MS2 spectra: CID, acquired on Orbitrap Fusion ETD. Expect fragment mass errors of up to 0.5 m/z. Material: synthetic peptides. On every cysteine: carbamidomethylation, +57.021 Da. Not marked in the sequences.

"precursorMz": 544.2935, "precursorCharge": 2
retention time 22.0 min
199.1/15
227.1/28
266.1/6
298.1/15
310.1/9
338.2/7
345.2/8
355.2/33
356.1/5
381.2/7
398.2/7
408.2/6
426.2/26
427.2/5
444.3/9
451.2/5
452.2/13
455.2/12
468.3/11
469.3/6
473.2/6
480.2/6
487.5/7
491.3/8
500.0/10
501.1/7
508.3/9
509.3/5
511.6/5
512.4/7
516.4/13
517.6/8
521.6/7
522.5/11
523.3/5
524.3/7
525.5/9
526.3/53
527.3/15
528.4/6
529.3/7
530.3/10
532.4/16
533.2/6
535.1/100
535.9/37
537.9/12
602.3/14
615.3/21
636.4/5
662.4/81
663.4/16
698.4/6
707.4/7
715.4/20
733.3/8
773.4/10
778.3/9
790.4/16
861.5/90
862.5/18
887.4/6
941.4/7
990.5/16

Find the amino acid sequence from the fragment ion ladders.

Precursor m/z = 544.2935, charge = 2+, neutral mass = 1086.572 Da.

Starting from water plus a proton (19.018), the y series reads from the C-terminus:
y2 310.1: +291.1 = perhaps C(+57.02) + M, or K/Q + Y (order unknown)
y3 381.2: +71.1 = A
y4 452.2: +71.0 = A
y6 662.4: +210.2 = perhaps L/I + P (order unknown)
y7 790.4: +128.0 = K/Q
y8 861.5: +71.1 = A
y9 990.5: +129.0 = E
The last y ion falls 97.1 short of MH+, which corresponds to P

b ladder, starting at 1.007 for a proton, read from the N-terminus:
b2 227.1: +226.1 = perhaps E + P, or L/I + L/I (order unknown)
b3 298.1: +71.0 = A
b4 426.2: +128.1 = K/Q
b5 523.3: +97.1 = P
b6 636.4: +113.1 = L/I
b7 707.4: +71.0 = A
b8 778.3: +70.9 = A
b9 941.4: +163.1 = Y
Between the last b ion and the whole peptide (MH+ - H2O): 128.2 = K/Q

The sequence assigned to this spectrum is PEAQPIAAYK, and its computed mass is 1086.571 Da. These steps cannot tell L from I or K from Q.

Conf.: 0.99
Fragment ions: 199.1 (a2); 227.1 (b2); 298.1 (b3); 310.1 (y2); 381.2 (y3); 398.2 (a4); 408.2 (b4-H2O); 426.2 (b4); 427.2 (b4 M+1); 452.2 (y4); 523.3 (b5); 535.1 (prec-H2O++); 636.4 (b6); 662.4 (y6); 663.4 (y6 M+1); 707.4 (b7); 773.4 (y7-NH3); 778.3 (b8); 790.4 (y7); 861.5 (y8); 862.5 (y8 M+1); 941.4 (b9); 990.5 (y9)